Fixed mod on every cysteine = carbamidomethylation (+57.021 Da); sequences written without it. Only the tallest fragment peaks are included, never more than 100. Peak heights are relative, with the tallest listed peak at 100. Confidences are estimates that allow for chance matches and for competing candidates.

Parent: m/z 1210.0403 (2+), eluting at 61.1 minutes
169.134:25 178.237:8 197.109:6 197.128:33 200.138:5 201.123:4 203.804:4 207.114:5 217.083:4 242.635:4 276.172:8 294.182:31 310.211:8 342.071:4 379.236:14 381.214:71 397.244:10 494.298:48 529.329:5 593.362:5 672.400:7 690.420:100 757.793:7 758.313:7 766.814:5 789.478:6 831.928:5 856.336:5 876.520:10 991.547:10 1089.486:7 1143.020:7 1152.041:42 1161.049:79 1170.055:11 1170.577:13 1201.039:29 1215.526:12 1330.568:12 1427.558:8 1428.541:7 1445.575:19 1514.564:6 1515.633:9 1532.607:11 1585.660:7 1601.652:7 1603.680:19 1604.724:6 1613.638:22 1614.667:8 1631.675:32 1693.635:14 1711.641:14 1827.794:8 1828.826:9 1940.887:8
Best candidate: ESEAQDSVSRGS(+79.97)DDSVPVISFK
Reliability: more likely than not, 75%
Alternatives: ESEAQDSVS(+79.97)RGSDDSVPVISFK - less likely, 10%; ESEAQDS(+79.97)VSRGSDDSVPVISFK - less likely, 10%
Localization is not certain.
Source protein: Ribosomal protein S6 kinase delta-1 (Rps6kc1, Q8BLK9)
Location: 647-668
Species: Mus musculus
Observed mass: 2418.066 Da
Assignments (best match):
169.134  VP-CO internal
197.128  VP internal
201.123  IS internal
217.083  b2
276.172  y2-H2O
294.182  y2
310.211  PVI internal
381.214  y3
397.244  PVIS internal
494.298  y4
593.362  y5
690.420  y6
766.814  b15-H3PO4++
876.520  y8
991.547  y9
1089.486  b10
1161.049  parent-H3PO4++
1201.039  parent-H2O++
1215.526  b12-H3PO4
1428.541  b13
1445.575  b14-H3PO4
1532.607  b15-H3PO4
1631.675  b16-H3PO4
1711.641  b16-H2O
1827.794  b18-H3PO4
1940.887  b19-H3PO4

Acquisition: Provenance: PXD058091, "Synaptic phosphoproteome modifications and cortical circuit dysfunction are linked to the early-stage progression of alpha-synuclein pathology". The sample was sourced from Mus musculus. Sample details: strain: C57; material: sensorimotor cortex homogenate; treatment: monomeric alpha-synuclein (control); time: 3 months post-injection; extract: phosphopeptide enrichment (PolyMAC). Digested with trypsin. Mass spectrometer: Orbitrap Fusion Lumos. Fragmentation method: HCD.